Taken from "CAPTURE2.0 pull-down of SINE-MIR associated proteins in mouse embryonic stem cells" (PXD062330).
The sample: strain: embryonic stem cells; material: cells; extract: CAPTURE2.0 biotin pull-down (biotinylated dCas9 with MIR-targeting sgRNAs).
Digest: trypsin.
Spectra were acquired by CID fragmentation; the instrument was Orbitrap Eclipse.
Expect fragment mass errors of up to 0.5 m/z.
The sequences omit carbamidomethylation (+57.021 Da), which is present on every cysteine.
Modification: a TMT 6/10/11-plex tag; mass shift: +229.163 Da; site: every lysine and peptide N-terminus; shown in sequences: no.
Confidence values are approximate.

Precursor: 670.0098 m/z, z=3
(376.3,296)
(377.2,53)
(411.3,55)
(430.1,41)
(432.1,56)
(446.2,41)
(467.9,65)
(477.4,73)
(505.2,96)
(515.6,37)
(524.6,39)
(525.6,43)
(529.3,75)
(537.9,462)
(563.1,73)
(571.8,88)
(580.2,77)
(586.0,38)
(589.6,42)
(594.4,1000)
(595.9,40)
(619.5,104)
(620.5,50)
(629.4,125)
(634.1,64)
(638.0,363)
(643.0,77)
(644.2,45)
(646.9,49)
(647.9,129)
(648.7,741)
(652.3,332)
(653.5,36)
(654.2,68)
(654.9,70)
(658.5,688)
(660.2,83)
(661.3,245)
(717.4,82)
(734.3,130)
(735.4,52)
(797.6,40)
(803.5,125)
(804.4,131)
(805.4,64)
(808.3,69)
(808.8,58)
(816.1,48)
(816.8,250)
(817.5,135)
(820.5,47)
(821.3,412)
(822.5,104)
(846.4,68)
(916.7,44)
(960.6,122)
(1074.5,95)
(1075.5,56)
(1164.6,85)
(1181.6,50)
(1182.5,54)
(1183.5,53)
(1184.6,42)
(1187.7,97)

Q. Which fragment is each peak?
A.
376.3 y1
377.2 y1 13C
467.9 y6++
505.2 y2
529.3 b3
537.9 b7++
594.4 b8++
619.5 y3
620.5 y3 13C
638.0 b9++
660.2 b4
717.4 y4-NH3
734.3 y4
735.4 y4 13C
803.5 y5-H2O
804.4 y5-NH3
805.4 y5-NH3 13C
816.8 b12++
821.3 y5
822.5 y5 13C
846.4 b5
960.6 b6
1074.5 b7
1075.5 b7 13C
1187.7 b8

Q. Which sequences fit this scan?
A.
- LGEMWNNLSDNEK - 99%

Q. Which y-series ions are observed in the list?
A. y1, y2, y3, y4, y5 and y6.

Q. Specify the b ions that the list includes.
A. b3, b4, b5, b6, b7, b8, b9 and b12.